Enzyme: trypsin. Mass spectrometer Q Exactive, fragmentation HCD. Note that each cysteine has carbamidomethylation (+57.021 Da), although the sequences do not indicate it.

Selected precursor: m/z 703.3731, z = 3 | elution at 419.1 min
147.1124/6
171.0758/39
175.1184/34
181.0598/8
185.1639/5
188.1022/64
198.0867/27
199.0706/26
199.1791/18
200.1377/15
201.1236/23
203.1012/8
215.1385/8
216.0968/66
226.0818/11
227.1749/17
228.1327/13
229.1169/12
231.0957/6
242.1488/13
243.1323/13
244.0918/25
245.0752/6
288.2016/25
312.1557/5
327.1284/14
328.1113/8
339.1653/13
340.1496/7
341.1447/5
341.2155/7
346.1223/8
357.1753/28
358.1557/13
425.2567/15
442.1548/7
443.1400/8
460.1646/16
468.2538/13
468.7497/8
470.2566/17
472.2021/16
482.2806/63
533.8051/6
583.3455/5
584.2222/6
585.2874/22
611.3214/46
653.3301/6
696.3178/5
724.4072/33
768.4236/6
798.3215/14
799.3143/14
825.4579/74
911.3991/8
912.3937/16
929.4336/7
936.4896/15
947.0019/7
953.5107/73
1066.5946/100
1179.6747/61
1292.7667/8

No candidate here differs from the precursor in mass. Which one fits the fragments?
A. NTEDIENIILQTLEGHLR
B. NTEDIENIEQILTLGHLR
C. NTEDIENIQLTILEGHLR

A, peptide NTEDIENIILQTLEGHLR. The b and y ions that match come to 16 for A, 11 for B and 13 for C.

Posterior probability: 0.99
Explained peaks: [(175.1184, "y1+"), (188.1022, "a2+"), (198.0867, "b2-H2O+"), (199.0706, "b2-NH3+"), (199.1791, "II-CO internal"), (200.1377, "NI-CO internal"), (201.1236, "DI-CO internal"), (203.1012, "TE-CO internal"), (215.1385, "TL internal"), (216.0968, "b2+"), (226.0818, "EN-H2O internal"), (227.1749, "II internal"), (228.1327, "NI internal"), (229.1169, "DI internal"), (231.0957, "TE internal"), (242.1488, "LQ internal"), (243.1323, "IE internal"), (244.0918, "EN internal"), (245.0752, "ED internal"), (288.2016, "y2+"), (327.1284, "b3-H2O+"), (328.1113, "b3-NH3+"), (339.1653, "IEN-H2O internal"), (341.2155, "NII internal"), (346.1223, "TED internal"), (357.1753, "IEN internal"), (425.2567, "y3+"), (442.1548, "b4-H2O+"), (443.1400, "b4-NH3+"), (460.1646, "b4+"), (468.2538, "y8-H2O++"), (468.7497, "y8-NH3++"), (470.2566, "IENI internal"), (472.2021, "DIEN internal"), (482.2806, "y4+"), (533.8051, "y9++"), (611.3214, "y5+"), (724.4072, "y6+"), (768.4236, "y13++"), (798.3215, "b7-H2O+"), (799.3143, "b7-NH3+"), (825.4579, "y7+"), (911.3991, "b8-H2O+"), (912.3937, "b8-NH3+"), (936.4896, "y8-NH3+"), (947.0019, "y16++"), (953.5107, "y8+"), (1066.5946, "y9+"), (1179.6747, "y10+"), (1292.7667, "y11+")]